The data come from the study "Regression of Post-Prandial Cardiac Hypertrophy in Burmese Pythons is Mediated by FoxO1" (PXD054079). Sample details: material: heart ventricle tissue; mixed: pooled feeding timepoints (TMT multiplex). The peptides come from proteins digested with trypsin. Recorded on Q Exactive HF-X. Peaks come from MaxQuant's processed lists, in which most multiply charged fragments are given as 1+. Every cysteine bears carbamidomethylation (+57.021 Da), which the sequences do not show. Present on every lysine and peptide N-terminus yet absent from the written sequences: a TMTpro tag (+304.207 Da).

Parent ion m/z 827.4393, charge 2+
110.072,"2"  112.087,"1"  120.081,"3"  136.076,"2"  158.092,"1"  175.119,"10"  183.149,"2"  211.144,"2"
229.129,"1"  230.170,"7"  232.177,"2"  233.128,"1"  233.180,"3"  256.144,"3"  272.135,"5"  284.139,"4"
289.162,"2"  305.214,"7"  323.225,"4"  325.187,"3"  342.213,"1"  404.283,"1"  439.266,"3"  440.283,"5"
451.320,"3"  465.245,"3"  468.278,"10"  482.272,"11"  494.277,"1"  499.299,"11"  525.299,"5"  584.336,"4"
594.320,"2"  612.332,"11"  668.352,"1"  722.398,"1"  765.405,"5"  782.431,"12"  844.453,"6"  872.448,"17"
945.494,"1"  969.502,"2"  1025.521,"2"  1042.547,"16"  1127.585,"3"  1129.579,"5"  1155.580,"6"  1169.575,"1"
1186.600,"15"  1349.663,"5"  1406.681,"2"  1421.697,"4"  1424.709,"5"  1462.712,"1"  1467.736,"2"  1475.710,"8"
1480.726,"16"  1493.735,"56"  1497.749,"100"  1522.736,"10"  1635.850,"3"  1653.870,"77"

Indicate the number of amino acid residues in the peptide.
11 residues.

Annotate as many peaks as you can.
1653.87 precursor; 872.45 b5; 1042.55 y8; 1186.60 y10; 782.43 y6; 482.27 y4-NH3; 612.33 b3; 499.30 y4; 175.12 y1; 468.28 b1; 305.21 intact tag; 1155.58 b7; 844.45 a5; 440.28 a1; 525.30 b2; 1129.58 y9; 765.41 y6-NH3; 272.14 y2-NH3; 584.34 a3; 1127.59 a7; 325.19 internal PLN; 594.32 b3-H2O; 1025.52 y8-NH3; 136.08 imm. Y; 289.16 y2; 969.50 b6; 112.09 imm. R-NH3; 945.49 y7; 158.09 y1-NH3; 1169.58 y10-NH3; 668.35 y5-NH3; 494.28 internal PWPL

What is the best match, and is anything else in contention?
1) YGSPYPWPLNR | firm, 99%

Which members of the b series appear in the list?
b1, b2, b3, b5, b6 and b7.

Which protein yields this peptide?
Metaxin-2 (MTX2, A0A9F5MVJ6), residues 96 to 106.

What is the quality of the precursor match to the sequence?
The theoretical value, m/z 827.4391, yields a relative error of +0.3 ppm.

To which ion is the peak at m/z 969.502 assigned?
The signal at m/z 969.502 corresponds to b6, namely the first 6 residues (YGSPYP), charge 1+.